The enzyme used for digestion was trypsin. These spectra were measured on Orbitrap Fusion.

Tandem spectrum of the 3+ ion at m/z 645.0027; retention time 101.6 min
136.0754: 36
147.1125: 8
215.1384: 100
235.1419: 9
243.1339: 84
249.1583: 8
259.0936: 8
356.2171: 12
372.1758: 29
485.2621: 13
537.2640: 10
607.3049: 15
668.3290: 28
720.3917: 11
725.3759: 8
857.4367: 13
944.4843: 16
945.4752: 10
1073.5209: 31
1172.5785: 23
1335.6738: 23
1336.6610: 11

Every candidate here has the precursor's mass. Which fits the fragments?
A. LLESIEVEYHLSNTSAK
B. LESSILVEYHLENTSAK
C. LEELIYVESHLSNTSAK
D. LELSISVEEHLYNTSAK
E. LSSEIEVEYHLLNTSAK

Answer: C
Totals of matched b and y ions: 5 for A, 2 for B, 12 for C, 3 for D and 1 for E.

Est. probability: 99%
Fragment ions: {"147.1125": "y1", "607.3049": "y6", "720.3917": "y7", "857.4367": "y8", "944.4843": "y9", "1073.5209": "y10", "537.2640": "y10^2", "1172.5785": "y11", "668.3290": "y12^2", "243.1339": "b2", "372.1758": "b3", "485.2621": "b4", "215.1384": "a2", "259.0936": "internal-EE", "356.2171": "internal-ELI", "136.0754": "Y immonium"}